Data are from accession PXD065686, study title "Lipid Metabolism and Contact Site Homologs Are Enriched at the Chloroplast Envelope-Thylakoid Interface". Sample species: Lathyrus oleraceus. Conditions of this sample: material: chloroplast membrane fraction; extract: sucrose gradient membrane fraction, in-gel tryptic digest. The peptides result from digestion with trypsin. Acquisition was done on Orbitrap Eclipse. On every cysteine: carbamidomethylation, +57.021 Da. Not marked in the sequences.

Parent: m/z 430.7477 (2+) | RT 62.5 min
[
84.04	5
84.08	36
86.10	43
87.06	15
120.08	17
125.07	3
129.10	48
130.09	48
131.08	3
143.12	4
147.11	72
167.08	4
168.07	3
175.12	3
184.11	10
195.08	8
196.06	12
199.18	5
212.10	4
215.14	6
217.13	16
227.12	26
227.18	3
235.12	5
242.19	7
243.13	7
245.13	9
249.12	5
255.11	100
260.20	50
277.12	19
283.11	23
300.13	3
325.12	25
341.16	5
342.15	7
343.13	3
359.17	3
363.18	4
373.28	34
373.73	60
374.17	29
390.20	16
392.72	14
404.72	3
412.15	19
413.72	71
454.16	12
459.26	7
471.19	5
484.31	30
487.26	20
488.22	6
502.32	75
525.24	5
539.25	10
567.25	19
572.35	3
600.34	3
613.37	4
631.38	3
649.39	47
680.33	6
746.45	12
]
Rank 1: NPFEILK
P(correct): 0.99
Alternative assignments: none
Formula: C41H65N9O11
Intensity explained: 67%
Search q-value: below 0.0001
Fragment ions: 147.11 (y1); 260.20 (y2); 373.28 (y3); 502.32 (y4); 649.39 (y5); 746.45 (y6); 373.73 (y6²⁺); 212.10 (b2); 359.17 (b3); 488.22 (b4); 129.10 (y1-H2O); 130.09 (y1-NH3); 242.19 (y2-H2O); 484.31 (y4-H2O); 631.38 (y5-H2O); 195.08 (b2-NH3); 341.16 (b3-H2O); 342.15 (b3-NH3); 471.19 (b4-NH3); 87.06 (a1); 184.11 (a2); 199.18 (int. IL-CO); 215.14 (int. EI-CO); 217.13 (int. PF-CO); 227.18 (int. IL); 243.13 (int. EI); 245.13 (int. PF); 249.12 (int. FE-CO); 277.12 (int. FE); 374.17 (int. PFE); 390.20 (int. FEI); 487.26 (int. PFEI); 600.34 (int. PFEIL); 84.04 (Imm-E-H2O); 84.08 (Imm-K-NH3); 86.10 (Imm-L/I); 120.08 (Imm-F)